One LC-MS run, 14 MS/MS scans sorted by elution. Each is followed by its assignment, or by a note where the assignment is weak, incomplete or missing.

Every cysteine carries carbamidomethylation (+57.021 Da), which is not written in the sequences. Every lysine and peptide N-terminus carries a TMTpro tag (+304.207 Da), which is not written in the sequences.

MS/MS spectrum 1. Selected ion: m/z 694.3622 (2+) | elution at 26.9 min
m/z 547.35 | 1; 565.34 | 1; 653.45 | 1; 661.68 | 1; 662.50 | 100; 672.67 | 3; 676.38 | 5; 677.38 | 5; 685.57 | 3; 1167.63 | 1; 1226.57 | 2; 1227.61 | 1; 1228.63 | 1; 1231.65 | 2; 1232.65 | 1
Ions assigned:
m/z 685.57: prec-H2O++
Candidate peptides: {"SM[+15.9949]STTGSLQR": "60%"}
Precursor neutral mass: 1386.710 Da

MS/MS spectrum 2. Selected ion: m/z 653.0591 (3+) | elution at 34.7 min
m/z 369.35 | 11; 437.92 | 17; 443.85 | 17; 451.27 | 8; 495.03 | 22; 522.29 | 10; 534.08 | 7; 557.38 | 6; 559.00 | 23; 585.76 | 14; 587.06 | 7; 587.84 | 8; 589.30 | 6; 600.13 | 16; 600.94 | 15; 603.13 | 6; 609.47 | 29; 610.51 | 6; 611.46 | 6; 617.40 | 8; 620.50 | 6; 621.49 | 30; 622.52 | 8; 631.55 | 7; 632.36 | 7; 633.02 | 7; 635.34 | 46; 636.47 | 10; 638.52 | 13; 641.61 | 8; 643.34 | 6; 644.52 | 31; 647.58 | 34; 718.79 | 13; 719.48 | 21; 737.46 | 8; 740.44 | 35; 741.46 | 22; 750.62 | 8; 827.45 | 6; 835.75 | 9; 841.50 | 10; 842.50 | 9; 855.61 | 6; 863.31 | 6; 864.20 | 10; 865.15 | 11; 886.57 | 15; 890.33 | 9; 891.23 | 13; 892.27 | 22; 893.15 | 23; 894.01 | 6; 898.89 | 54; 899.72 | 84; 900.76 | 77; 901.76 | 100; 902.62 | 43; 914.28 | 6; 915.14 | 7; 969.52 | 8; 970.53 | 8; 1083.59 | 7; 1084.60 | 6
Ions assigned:
m/z 643.34: y6
m/z 740.44: y7
m/z 841.50: y8
m/z 969.52: y9
m/z 1083.59: y10
m/z 737.46: b1
m/z 369.35: b1++
m/z 437.92: b2++
m/z 495.03: b3++
m/z 559.00: b4++
m/z 609.47: b5++
m/z 750.62: b8++
m/z 835.75: b10++
m/z 892.27: b11++
m/z 741.46: y7 iso1
Candidate peptides: {"KHNQTPGQVALR": "99%"}
PTMs: only the fixed ones
Chemical formula: C73[13C]14H147N23[15N]4O23
Precursor mass error: +2.1 ppm
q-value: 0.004
Precursor neutral mass: 1956.155 Da

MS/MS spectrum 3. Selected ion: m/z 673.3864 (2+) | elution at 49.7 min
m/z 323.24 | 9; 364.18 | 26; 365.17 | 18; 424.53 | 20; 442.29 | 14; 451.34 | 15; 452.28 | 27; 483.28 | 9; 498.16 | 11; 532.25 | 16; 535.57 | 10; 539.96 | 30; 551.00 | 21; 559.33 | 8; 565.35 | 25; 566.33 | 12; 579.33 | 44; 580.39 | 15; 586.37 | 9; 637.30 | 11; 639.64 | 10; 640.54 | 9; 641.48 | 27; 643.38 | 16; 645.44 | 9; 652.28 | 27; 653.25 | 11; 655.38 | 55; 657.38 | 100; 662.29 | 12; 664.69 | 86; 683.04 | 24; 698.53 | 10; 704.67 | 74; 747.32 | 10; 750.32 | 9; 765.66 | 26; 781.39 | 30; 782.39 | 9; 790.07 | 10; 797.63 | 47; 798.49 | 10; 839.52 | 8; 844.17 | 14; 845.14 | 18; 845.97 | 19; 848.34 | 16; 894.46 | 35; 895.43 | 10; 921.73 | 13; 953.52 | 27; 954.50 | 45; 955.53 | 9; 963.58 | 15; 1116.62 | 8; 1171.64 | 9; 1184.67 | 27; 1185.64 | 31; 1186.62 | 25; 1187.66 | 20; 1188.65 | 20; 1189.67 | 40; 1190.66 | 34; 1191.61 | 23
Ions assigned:
m/z 781.39: y7
m/z 894.46: y8
m/z 452.28: b1
m/z 565.35: b2
m/z 750.32: b4
m/z 963.58: b6
m/z 1171.64: b8
m/z 664.69: prec-H2O++
m/z 566.33: b2 iso1
m/z 782.39: y7 iso1
m/z 895.43: y8 iso1
Candidate peptides: {"FLGQNVHAR": "95%"}
PTMs: only the fixed ones
Chemical formula: C54[13C]7H97N17[15N]2O15
Precursor mass error: -0.3 ppm
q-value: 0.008
Protein: Inositol polyphosphate-4-phosphatase type I A (Inpp4a, Q62784)
Protein positions: 823-831
Species: Rattus norvegicus
Precursor neutral mass: 1344.758 Da

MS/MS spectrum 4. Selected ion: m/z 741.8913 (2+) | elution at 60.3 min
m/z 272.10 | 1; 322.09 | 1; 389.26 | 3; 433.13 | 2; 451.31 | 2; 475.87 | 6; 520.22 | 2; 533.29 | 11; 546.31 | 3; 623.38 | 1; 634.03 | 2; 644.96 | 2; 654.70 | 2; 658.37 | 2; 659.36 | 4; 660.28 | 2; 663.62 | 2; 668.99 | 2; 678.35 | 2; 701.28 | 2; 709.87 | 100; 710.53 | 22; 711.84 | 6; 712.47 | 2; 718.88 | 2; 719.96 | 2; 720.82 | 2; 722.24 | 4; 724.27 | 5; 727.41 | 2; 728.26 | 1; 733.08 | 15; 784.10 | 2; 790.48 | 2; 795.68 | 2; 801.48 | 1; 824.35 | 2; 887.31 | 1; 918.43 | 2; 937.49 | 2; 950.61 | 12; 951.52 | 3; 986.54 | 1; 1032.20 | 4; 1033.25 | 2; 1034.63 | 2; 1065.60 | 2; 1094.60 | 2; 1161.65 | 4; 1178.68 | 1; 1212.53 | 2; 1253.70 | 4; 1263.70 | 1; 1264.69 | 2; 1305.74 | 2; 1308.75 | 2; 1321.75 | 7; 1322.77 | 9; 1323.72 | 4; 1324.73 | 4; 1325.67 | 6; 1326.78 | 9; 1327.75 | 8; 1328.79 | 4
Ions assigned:
m/z 937.49: y7
m/z 546.31: b2
m/z 659.36: b3
m/z 1161.65: b7
m/z 733.08: prec-H2O++
m/z 660.28: b3 iso1
Candidate peptides: {"QLIMQNEM[+15.9949]R": "90%"}
PTMs: oxidation on M8
Chemical formula: C55[13C]7H108N16[15N]2O19S2
Precursor mass error: +1.7 ppm
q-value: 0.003
Protein: Plasminogen receptor (KT) (Plgrkt, D4ACN8)
Protein positions: 31-39
Species: Rattus norvegicus
Precursor neutral mass: 1481.768 Da

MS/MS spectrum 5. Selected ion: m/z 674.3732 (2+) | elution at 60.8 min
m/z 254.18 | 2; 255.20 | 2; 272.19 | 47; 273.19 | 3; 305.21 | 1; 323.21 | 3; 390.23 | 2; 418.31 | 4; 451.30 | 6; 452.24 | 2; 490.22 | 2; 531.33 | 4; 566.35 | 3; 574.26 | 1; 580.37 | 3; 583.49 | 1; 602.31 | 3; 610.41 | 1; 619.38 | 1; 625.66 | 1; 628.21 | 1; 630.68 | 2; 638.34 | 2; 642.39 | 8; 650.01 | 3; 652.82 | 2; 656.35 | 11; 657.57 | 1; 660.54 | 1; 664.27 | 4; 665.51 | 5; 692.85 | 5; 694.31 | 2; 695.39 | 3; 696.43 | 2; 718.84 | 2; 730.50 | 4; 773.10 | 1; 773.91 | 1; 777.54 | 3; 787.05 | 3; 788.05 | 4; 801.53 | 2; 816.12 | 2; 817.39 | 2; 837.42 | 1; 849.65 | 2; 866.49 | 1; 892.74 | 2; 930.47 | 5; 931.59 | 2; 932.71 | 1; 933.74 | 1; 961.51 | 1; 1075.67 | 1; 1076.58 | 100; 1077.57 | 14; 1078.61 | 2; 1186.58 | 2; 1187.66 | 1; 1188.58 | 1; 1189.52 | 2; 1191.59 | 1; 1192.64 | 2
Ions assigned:
m/z 272.19: y2
m/z 930.47: y8
m/z 418.31: b1
m/z 531.33: b2
m/z 602.31: b3
m/z 730.50: b4
m/z 801.53: b5
m/z 1076.58: b7
m/z 665.51: prec-H2O++
m/z 931.59: y8 iso1
m/z 1077.57: b7 iso1
Candidate peptides: {"IIAQACDPR": "99%"}
PTMs: only the fixed ones
Chemical formula: C51[13C]7H99N15[15N]2O17S
Precursor mass error: +1.3 ppm
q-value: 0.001
Protein: Protein SERAC1 (Serac1, A0ABK0L0E4)
Protein positions: 175-183
Species: Rattus norvegicus
Precursor neutral mass: 1346.732 Da

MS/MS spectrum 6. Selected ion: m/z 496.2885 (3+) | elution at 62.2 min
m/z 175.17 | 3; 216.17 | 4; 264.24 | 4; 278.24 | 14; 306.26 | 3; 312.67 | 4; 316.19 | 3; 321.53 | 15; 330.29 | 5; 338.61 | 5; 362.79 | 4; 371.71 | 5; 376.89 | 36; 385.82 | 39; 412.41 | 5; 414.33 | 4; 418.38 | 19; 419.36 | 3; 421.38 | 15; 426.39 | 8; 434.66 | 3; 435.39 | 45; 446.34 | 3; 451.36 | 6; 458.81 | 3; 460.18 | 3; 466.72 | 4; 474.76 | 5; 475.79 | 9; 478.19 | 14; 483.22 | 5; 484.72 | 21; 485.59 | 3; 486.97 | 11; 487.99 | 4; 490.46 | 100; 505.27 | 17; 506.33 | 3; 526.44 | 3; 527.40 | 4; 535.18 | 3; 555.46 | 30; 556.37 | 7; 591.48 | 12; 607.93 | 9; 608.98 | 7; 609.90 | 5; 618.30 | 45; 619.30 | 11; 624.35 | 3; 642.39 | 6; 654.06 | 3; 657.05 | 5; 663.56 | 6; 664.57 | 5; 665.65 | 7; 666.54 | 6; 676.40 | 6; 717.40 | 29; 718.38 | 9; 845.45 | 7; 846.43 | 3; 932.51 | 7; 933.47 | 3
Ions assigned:
m/z 175.17: y1
m/z 306.26: y2
m/z 505.27: y4
m/z 618.30: y5
m/z 717.40: y6
m/z 845.45: y7
m/z 932.51: y8
m/z 466.72: y8++
m/z 418.38: b1
m/z 555.46: b2
m/z 278.24: b2++
m/z 642.39: b3
m/z 385.82: b4++
m/z 435.39: b5++
m/z 591.48: b8++
m/z 657.05: b9++
m/z 624.35: b3-H2O
m/z 376.89: b4-H2O++
m/z 426.39: b5-H2O++
m/z 527.40: a2
m/z 490.46: prec-H2O+++
m/z 419.36: b1 iso1
m/z 506.33: y4 iso1
m/z 556.37: b2 iso1
m/z 619.30: y5 iso1
m/z 718.38: y6 iso1
m/z 846.43: y7 iso1
m/z 933.47: y8 iso1
Candidate peptides: {"LHSQVLQAMR": "99%"}
PTMs: only the fixed ones
Chemical formula: C58[13C]7H112N18[15N]2O17S
Precursor mass error: +1.8 ppm
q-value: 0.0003
Precursor neutral mass: 1485.844 Da

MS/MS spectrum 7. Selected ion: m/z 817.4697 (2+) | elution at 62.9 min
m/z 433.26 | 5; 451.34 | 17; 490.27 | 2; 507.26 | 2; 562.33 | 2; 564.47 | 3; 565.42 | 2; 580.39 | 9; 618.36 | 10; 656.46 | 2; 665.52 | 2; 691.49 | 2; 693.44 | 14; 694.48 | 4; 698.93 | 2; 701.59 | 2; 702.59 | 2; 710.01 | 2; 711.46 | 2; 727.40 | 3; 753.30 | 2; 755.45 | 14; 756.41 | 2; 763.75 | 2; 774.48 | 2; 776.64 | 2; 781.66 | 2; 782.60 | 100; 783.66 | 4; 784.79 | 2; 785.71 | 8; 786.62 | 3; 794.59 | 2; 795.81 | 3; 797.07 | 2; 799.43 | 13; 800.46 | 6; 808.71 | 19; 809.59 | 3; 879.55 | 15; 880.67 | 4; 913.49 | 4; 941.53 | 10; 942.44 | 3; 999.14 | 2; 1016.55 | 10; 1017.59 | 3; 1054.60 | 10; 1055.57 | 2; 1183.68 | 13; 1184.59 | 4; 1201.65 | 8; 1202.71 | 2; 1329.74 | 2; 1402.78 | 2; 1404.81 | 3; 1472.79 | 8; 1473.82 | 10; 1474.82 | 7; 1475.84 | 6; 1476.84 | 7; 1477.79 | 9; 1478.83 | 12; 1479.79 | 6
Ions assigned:
m/z 451.34: y1
m/z 580.39: y2
m/z 693.44: y3
m/z 879.55: y4
m/z 1016.55: y5
m/z 1201.65: y7
m/z 433.26: b1
m/z 490.27: b2
m/z 618.36: b3
m/z 755.45: b4
m/z 941.53: b5
m/z 1054.60: b6
m/z 1183.68: b7
m/z 727.40: a4
m/z 913.49: a5
m/z 808.71: prec-H2O++
m/z 694.48: y3 iso1
m/z 756.41: b4 iso1
m/z 880.67: y4 iso1
m/z 942.44: b5 iso1
m/z 1017.59: y5 iso1
m/z 1055.57: b6 iso1
m/z 1202.71: y7 iso1
Candidate peptides: {"QGQHWLEK": "99%"}
PTMs: only the fixed ones
Chemical formula: C62[13C]14H118N16[15N]4O19
Precursor mass error: +0.9 ppm
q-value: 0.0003
Precursor neutral mass: 1632.925 Da

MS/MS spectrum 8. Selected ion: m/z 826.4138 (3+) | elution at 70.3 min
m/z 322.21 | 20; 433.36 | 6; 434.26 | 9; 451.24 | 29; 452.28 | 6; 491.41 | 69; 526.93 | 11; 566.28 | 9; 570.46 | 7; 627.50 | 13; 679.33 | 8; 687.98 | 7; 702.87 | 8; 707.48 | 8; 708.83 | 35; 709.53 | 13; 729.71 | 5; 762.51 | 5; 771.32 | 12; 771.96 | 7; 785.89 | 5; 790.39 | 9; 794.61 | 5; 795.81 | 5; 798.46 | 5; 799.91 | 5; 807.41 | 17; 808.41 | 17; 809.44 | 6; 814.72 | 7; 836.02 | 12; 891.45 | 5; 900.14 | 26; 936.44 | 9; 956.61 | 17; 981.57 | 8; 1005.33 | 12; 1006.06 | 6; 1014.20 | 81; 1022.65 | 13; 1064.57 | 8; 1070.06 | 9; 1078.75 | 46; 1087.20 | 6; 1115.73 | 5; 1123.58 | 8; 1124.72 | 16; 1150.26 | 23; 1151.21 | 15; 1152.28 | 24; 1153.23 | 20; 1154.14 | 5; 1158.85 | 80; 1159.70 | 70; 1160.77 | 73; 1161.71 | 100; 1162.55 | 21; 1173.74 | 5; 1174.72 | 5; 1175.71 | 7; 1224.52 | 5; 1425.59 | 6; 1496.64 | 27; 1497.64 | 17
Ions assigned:
m/z 322.21: y2
m/z 451.24: y3
m/z 566.28: y4
m/z 679.33: y5
m/z 807.41: y6
m/z 936.44: y7
m/z 1064.57: y8
m/z 1224.52: y9
m/z 1425.59: y11
m/z 1496.64: y12
m/z 1022.65: y14++
m/z 981.57: b3
m/z 491.41: b3++
m/z 526.93: b4++
m/z 570.46: b5++
m/z 627.50: b6++
m/z 707.48: b7++
m/z 771.32: b8++
m/z 836.02: b9++
m/z 900.14: b10++
m/z 956.61: b11++
m/z 1014.20: b12++
m/z 1078.75: b13++
m/z 1152.28: b14++
m/z 433.36: y3-H2O
m/z 790.39: y6-NH3
m/z 762.51: b8-H2O++
m/z 434.26: b1 or y3-NH3
m/z 452.28: y3 iso1
m/z 1497.64: y12 iso1
Candidate peptides: {"EKDASNCQEQLDEFR": "99%"}
PTMs: only the fixed ones
Chemical formula: C91[13C]14H167N25[15N]4O37S
Precursor mass error: +1.9 ppm
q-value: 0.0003
Protein: Microtubule-actin cross-linking factor 1 (Macf1, D3ZHV2)
Protein positions: 2252-2266
Species: Rattus norvegicus
Precursor neutral mass: 2476.220 Da

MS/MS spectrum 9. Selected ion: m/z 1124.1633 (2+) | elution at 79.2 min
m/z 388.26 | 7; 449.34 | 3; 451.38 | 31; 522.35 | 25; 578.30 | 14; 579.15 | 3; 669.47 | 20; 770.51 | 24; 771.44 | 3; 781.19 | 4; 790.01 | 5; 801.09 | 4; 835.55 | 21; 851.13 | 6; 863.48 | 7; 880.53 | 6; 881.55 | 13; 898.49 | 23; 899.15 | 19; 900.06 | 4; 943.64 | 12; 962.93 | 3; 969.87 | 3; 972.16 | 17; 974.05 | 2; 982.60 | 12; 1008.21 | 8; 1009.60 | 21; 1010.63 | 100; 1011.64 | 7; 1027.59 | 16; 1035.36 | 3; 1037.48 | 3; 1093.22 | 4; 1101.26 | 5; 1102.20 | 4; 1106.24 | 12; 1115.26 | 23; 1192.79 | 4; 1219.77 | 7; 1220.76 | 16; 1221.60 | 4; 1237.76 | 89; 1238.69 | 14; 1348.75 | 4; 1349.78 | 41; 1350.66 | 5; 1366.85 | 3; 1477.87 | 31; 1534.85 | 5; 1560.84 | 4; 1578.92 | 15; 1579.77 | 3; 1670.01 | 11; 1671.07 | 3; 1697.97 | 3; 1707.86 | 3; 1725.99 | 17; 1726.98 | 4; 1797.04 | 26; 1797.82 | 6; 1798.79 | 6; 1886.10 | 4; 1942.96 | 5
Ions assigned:
m/z 451.38: y1
m/z 522.35: y2
m/z 669.47: y3
m/z 770.51: y4
m/z 898.49: y5
m/z 1027.59: y6
m/z 1237.76: y8
m/z 1670.01: y9
m/z 835.55: y9++
m/z 1886.10: y11
m/z 943.64: y11++
m/z 449.34: b2
m/z 578.30: b3
m/z 1010.63: b4
m/z 1220.76: b6
m/z 1349.78: b7
m/z 1477.87: b8
m/z 1578.92: b9
m/z 790.01: b9++
m/z 1725.99: b10
m/z 863.48: b10++
m/z 1797.04: b11
m/z 899.15: b11++
m/z 880.53: y5-H2O
m/z 881.55: y5-NH3
m/z 1009.60: y6-H2O
m/z 1219.77: y8-H2O
m/z 1560.84: b9-H2O
m/z 1707.86: b10-H2O
m/z 982.60: a4
m/z 1192.79: a6
m/z 1697.97: a10
m/z 1115.26: prec-H2O++
m/z 579.15: b3 iso1
m/z 771.44: y4 iso1
m/z 1011.64: b4 iso1
m/z 1221.60: b6 iso1
m/z 1238.69: y8 iso1
m/z 1350.66: b7 iso1
m/z 1579.77: b9 iso1
m/z 1671.07: y9 iso1
m/z 1726.98: b10 iso1
Candidate peptides: {"GSEKPLEQTFAK": "99%"}
PTMs: only the fixed ones
Chemical formula: C83[13C]21H170N18[15N]6O29
Precursor mass error: +1.3 ppm
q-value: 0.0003
Protein: Phosphatidylinositol-3-phosphatase SAC1 (Sacm1l, Q9ES21)
Protein positions: 312-323
Species: Rattus norvegicus
Precursor neutral mass: 2246.312 Da

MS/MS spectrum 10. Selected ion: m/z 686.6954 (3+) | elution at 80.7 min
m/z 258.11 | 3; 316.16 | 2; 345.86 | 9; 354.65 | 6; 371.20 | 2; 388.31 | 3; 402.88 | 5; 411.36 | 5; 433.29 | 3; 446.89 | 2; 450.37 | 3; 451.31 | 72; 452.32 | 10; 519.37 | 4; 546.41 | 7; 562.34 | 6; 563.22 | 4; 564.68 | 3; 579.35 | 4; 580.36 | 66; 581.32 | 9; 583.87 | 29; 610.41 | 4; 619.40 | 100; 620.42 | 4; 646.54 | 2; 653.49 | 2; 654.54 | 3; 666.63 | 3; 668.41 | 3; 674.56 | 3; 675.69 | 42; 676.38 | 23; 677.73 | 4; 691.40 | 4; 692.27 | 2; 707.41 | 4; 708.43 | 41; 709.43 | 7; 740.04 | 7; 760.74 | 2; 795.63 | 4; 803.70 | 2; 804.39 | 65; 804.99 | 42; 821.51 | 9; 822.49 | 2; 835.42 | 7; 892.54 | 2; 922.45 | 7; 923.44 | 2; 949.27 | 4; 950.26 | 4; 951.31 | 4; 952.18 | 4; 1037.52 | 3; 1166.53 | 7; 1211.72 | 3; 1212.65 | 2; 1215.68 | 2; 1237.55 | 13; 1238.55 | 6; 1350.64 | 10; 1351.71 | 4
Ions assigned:
m/z 451.31: y1
m/z 580.36: y2
m/z 708.43: y3
m/z 821.51: y4
m/z 411.36: y4++
m/z 892.54: y5
m/z 446.89: y5++
m/z 546.41: b3
m/z 835.42: b5
m/z 922.45: b6
m/z 1037.52: b7
m/z 519.37: b7++
m/z 1166.53: b8
m/z 583.87: b8++
m/z 1237.55: b9
m/z 619.40: b9++
m/z 1350.64: b10
m/z 675.69: b10++
m/z 740.04: b11++
m/z 804.39: b12++
m/z 562.34: y2-H2O
m/z 691.40: y3-NH3
m/z 345.86: y3-H2O++
m/z 452.32: y1 iso1
m/z 581.32: y2 iso1
m/z 709.43: y3 iso1
m/z 822.49: y4 iso1
m/z 923.44: b6 iso1
m/z 1238.55: b9 iso1
m/z 1351.71: b10 iso1
Candidate peptides: {"GALECSDEALQEK": "99%"}
PTMs: only the fixed ones
Chemical formula: C74[13C]14H146N18[15N]4O31S
Precursor mass error: +2.3 ppm
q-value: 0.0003
Protein: T-complex 11 like 1 (Tcp11l1, A0A8I5ZPS2)
Protein positions: 27-39
Species: Rattus norvegicus
Precursor neutral mass: 2057.064 Da

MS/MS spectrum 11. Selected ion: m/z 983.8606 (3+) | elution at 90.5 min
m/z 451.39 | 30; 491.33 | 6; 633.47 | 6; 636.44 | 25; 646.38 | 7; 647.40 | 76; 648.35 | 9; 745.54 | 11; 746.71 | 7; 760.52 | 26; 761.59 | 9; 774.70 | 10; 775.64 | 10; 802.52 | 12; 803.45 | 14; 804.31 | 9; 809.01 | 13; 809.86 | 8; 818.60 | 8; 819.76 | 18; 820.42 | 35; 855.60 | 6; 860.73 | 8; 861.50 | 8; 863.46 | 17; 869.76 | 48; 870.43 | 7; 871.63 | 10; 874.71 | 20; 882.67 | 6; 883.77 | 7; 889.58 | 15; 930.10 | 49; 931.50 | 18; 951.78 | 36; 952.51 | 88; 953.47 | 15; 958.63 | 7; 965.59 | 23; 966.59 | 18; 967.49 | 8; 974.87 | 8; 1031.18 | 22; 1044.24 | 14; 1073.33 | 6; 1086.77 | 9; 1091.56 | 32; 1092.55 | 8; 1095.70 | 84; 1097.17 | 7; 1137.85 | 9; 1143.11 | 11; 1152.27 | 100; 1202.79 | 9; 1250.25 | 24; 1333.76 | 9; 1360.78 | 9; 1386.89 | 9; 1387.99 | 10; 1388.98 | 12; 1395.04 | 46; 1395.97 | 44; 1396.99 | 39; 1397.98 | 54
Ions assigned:
m/z 451.39: y1
m/z 647.40: y3
m/z 760.52: y4
m/z 889.58: y5
m/z 1202.79: y8
m/z 809.01: y11++
m/z 930.10: y13++
m/z 1044.24: y15++
m/z 820.42: y19+++
m/z 491.33: b2
m/z 633.47: b4
m/z 863.46: b6
m/z 1091.56: b8
m/z 1333.76: b10
m/z 745.54: b11++
m/z 874.71: b13++
m/z 931.50: b14++
m/z 1031.18: b16++
m/z 1095.70: b17++
m/z 1152.27: b18++
m/z 1250.25: b20++
m/z 871.63: y5-H2O
m/z 1086.77: b17-H2O++
m/z 1143.11: b18-H2O++
m/z 648.35: y3 iso1
m/z 761.59: y4 iso1
m/z 1092.55: b8 iso1
Candidate peptides: {"GEAATELDLEREENAQELPVK": "99%"}
PTMs: only the fixed ones
Chemical formula: C114[13C]14H211N29[15N]4O45
Precursor mass error: +0.4 ppm
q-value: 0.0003
Protein: STE20-like serine/threonine-protein kinase (Slk, O08815)
Protein positions: 670-690
Species: Rattus norvegicus
Precursor neutral mass: 2948.560 Da

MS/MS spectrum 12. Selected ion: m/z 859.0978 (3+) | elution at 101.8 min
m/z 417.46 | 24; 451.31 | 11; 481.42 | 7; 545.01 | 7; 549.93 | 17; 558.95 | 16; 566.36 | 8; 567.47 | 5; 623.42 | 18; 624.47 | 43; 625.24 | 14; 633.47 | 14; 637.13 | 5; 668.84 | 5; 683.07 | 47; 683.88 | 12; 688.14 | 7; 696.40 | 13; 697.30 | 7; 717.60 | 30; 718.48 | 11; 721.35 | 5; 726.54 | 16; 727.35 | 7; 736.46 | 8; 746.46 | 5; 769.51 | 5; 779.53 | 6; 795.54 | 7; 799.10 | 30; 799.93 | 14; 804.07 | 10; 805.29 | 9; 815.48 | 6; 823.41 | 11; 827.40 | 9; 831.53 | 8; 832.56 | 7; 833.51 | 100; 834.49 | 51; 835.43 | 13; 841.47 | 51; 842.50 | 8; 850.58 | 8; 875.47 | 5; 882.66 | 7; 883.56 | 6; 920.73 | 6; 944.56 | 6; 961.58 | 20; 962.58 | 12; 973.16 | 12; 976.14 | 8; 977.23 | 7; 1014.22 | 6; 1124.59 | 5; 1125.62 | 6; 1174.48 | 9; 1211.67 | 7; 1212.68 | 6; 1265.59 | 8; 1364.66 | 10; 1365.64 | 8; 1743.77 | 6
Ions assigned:
m/z 451.31: y1
m/z 566.36: y2
m/z 623.42: y3
m/z 736.46: y4
m/z 833.51: y5
m/z 417.46: y5++
m/z 961.58: y6
m/z 481.42: y6++
m/z 1124.59: y7
m/z 1211.67: y8
m/z 721.35: y10++
m/z 875.47: b4
m/z 1265.59: b8
m/z 633.47: b8++
m/z 1364.66: b9
m/z 683.07: b9++
m/z 726.54: b10++
m/z 920.73: b13++
m/z 815.48: y5-H2O
m/z 944.56: y6-NH3
m/z 624.47: b8-H2O++
m/z 717.60: b10-H2O++
m/z 799.10: b11-H2O++
m/z 834.49: y5 iso1
m/z 962.58: y6 iso1
m/z 1212.68: y8 iso1
m/z 1365.64: b9 iso1
Candidate peptides: {"M[+15.9949]MEYGTTMVSYQPLGDK": "45%", "MMEYGTTM[+15.9949]VSYQPLGDK": "30%", "MM[+15.9949]EYGTTMVSYQPLGDK": "25%"}
Protein: Glutamate decarboxylase 2 (Gad2, Q05683)
Protein positions: 537-553
Species: Rattus norvegicus
Precursor neutral mass: 2574.272 Da

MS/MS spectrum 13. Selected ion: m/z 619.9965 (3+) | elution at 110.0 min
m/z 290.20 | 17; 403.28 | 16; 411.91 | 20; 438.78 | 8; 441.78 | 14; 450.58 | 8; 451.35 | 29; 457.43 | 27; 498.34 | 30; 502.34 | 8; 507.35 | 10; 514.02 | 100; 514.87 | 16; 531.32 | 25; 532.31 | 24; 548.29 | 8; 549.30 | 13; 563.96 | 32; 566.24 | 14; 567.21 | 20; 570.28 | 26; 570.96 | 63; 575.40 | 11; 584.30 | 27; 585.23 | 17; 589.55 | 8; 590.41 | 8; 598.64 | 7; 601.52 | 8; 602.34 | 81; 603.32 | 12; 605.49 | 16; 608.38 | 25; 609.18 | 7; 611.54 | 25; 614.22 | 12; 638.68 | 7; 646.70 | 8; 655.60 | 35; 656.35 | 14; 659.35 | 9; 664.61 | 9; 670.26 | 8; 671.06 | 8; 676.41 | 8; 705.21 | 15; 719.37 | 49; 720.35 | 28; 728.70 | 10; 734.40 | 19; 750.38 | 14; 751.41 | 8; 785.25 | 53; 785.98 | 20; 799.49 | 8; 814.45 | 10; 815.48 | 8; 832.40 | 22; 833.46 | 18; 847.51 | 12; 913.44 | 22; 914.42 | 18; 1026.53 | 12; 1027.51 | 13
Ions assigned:
m/z 290.20: y2
m/z 403.28: y3
m/z 531.32: y4
m/z 719.37: y6
m/z 832.40: y7
m/z 750.38: b4
m/z 913.44: b5
m/z 1026.53: b6
m/z 514.02: b6++
m/z 570.28: b7++
m/z 664.61: b9++
m/z 728.70: b10++
m/z 785.25: b11++
m/z 655.60: b9-H2O++
m/z 614.22: prec-H2O+++
m/z 720.35: y6 iso1
m/z 751.41: b4 iso1
Candidate peptides: {"GDLCYLLTSQIDR": "99%"}
PTMs: only the fixed ones
Chemical formula: C74[13C]7H133N19[15N]2O26S
Precursor mass error: +2.7 ppm
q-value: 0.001
Protein: SMCR8-C9orf72 complex subunit (Smcr8, D3ZJR6)
Protein positions: 347-359
Species: Rattus norvegicus
Precursor neutral mass: 1856.968 Da

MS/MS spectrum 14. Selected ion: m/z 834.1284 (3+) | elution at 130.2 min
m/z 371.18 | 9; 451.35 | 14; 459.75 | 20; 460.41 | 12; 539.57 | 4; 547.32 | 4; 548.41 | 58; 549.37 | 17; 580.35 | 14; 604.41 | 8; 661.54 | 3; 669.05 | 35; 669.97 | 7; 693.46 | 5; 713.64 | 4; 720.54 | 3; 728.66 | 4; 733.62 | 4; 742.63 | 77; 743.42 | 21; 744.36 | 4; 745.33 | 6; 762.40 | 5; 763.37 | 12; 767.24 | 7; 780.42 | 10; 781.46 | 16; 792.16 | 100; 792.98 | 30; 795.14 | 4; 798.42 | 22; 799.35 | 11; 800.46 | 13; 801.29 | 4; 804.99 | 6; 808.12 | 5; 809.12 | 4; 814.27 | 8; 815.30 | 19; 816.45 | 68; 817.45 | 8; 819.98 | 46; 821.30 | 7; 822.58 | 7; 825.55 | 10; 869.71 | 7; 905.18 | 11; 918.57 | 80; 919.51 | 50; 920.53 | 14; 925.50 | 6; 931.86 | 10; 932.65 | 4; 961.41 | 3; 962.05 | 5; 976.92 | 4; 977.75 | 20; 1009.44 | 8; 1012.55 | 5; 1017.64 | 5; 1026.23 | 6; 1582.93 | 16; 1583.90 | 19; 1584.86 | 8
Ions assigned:
m/z 451.35: y1
m/z 548.41: y2
m/z 661.54: y3
m/z 918.57: y5
m/z 459.75: y5++
m/z 1017.64: y6
m/z 604.41: b8++
m/z 669.05: b9++
m/z 742.63: b10++
m/z 1582.93: b11
m/z 792.16: b11++
m/z 961.41: b6-H2O
m/z 733.62: b10-H2O++
m/z 822.58: a5
m/z 549.37: y2 iso1
m/z 919.51: y5 iso1
m/z 1583.90: b11 iso1
Candidate peptides: {"SPITFEVEEFVPCIPK": "90%"}
PTMs: only the fixed ones
Chemical formula: C104[13C]14H184N20[15N]4O32S
Precursor mass error: +2.1 ppm
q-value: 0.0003
Protein: Dedicator of cytokinesis 9 (Dock9, F1LSM8)
Protein positions: 613-628
Species: Rattus norvegicus
Precursor neutral mass: 2499.363 Da

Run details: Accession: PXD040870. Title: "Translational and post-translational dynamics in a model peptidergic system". Sample from Rattus norvegicus. The sample: strain: Sprague Dawley; material: supraoptic nucleus (neuronal cell bodies); group: treatments mixed within TMT plex: control and 48 h water deprivation; fraction: 12. The peptides result from digestion with trypsin. Recorded with CID fragmentation (instrument: Orbitrap Fusion Lumos). Fragments were measured at unit resolution, so match them within 0.5 m/z.